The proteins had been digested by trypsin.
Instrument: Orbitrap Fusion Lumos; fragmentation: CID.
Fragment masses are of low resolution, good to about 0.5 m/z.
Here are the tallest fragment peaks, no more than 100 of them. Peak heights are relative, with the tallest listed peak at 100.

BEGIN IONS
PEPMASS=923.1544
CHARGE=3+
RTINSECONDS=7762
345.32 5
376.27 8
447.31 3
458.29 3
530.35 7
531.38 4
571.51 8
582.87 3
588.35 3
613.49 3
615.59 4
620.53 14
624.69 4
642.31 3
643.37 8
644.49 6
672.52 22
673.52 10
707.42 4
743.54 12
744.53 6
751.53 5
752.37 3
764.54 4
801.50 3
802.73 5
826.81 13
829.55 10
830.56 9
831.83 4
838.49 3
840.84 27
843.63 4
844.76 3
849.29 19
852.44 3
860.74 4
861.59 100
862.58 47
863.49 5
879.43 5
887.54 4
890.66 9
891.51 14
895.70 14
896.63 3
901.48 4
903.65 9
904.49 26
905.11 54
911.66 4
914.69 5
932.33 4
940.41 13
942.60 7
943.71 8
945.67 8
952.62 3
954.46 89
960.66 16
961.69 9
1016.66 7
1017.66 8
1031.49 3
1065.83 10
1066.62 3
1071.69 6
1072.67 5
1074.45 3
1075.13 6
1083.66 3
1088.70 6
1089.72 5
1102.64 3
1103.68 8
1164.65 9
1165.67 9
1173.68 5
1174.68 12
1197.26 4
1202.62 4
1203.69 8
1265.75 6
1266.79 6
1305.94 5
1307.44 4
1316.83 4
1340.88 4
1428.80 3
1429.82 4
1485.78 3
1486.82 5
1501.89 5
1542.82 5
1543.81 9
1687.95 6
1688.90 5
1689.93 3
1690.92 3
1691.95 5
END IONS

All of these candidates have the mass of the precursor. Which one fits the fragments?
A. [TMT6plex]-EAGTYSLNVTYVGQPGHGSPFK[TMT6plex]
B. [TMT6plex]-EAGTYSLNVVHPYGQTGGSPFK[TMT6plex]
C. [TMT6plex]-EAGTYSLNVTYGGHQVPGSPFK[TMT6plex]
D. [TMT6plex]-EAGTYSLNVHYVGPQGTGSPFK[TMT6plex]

Candidate C: [TMT6plex]-EAGTYSLNVTYGGHQVPGSPFK[TMT6plex].

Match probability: 99%
Peak labels:
mz,ion
588.35,b4
620.53,y3
707.42,y4
751.53,b5
764.54,y5
838.49,b6
840.84,b14 2+
861.59,y6
862.58,y6 M+1
895.70,b15-H2O 2+
904.49,b15 2+
942.60,y7-H2O
954.46,b16 2+
960.66,y7
961.69,y7 M+1
1065.83,b19-H2O 2+
1071.69,y8-NH3
1072.67,y8-NH3 M+1
1088.70,y8
1089.72,y8 M+1
1164.65,b9
1428.80,b11
1429.82,b11 M+1
1485.78,b12
1542.82,b13